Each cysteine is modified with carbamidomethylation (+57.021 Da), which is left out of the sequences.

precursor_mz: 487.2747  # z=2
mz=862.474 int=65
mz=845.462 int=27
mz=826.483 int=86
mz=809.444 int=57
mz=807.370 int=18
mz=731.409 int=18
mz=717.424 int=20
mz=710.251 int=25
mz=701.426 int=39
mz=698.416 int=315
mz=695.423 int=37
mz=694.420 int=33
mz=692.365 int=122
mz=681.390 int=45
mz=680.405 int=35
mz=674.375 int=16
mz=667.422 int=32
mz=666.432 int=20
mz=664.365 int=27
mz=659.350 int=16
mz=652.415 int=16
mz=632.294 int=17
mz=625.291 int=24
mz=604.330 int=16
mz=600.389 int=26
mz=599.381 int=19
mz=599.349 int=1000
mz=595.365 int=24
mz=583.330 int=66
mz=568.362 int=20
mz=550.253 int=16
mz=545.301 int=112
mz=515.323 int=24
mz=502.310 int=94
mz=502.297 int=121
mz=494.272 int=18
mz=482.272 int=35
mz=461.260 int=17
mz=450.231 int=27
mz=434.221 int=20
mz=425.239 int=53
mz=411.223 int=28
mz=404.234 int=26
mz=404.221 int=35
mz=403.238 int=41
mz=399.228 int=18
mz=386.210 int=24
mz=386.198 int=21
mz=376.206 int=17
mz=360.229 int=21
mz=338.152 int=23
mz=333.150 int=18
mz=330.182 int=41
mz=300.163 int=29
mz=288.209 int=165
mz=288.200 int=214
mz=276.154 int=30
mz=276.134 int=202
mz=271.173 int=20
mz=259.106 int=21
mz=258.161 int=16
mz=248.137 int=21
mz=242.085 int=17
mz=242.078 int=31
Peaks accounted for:
* 288.200 = y2 +IR
* 502.297 = y4 +VD
* 599.349 = y5 +P
* 698.416 = y6 +V
* 826.483 = y7 +Q
* 276.134 = b2 +FQ
* 271.173 = y2-NH3
* 386.198 = y3-NH3
* 680.405 = y6-H2O
* 681.390 = y6-NH3
* 809.444 = y7-NH3
* 259.106 = b2-NH3
* 248.137 = a2
* 411.223 = VPVD internal
* 425.239 = PVDI internal
Assignment: FQVPVDIR, probability 99%
Modifications: none; Molecular formula: C45H72N12O12; Bonds covered: 5 of 7; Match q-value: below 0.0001; From protein: Probable phosphatidylglycerophosphatase, mitochondrial (gep4, Q9Y7U3); Residues: 45-52; Precursor neutral mass: 972.535 Da; Order not shown by the fragments: V5-D6, I7-R8

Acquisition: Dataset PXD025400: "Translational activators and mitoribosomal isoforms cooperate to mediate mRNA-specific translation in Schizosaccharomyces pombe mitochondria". Derived from Schizosaccharomyces pombe 927. The sample: material: mitochondria; extract: anti-cMyc immunoprecipitate. For digestion, trypsin was used. Spectra from timsTOF Pro.